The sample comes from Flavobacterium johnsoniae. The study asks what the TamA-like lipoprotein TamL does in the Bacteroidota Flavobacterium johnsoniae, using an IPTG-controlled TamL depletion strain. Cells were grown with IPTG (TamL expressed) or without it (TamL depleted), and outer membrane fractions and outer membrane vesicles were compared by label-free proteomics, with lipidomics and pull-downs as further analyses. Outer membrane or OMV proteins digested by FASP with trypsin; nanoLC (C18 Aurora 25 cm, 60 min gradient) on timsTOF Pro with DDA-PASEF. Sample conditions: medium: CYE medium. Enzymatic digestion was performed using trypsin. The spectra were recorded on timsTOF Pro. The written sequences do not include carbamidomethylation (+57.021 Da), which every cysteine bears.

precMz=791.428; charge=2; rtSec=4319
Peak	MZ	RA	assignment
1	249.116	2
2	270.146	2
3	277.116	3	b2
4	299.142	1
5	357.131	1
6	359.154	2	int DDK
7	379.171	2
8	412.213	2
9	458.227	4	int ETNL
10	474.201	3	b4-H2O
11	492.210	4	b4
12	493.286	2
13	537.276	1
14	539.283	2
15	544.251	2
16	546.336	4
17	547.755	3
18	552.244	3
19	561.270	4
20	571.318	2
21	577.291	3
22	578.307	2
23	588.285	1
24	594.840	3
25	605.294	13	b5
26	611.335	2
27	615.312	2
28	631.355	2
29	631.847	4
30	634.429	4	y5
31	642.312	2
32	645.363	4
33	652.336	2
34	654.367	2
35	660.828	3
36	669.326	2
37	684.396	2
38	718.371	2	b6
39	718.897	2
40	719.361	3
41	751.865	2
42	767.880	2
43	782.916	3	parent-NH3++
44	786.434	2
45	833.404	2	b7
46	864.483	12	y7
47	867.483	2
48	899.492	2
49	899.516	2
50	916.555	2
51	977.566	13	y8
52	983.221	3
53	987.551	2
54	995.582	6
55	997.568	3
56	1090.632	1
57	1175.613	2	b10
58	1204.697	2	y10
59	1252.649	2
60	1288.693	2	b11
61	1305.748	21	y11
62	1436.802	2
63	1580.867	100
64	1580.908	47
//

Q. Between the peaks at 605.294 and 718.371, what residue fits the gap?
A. The spacing of 113.077 matches leucine or isoleucine (L/I), whose residue mass is 113.084.

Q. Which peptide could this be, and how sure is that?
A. FETNLLDDKVLFK
Assignment confidence: 99%

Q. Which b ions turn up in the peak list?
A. b2, b4, b5, b6, b7, b10 and b11.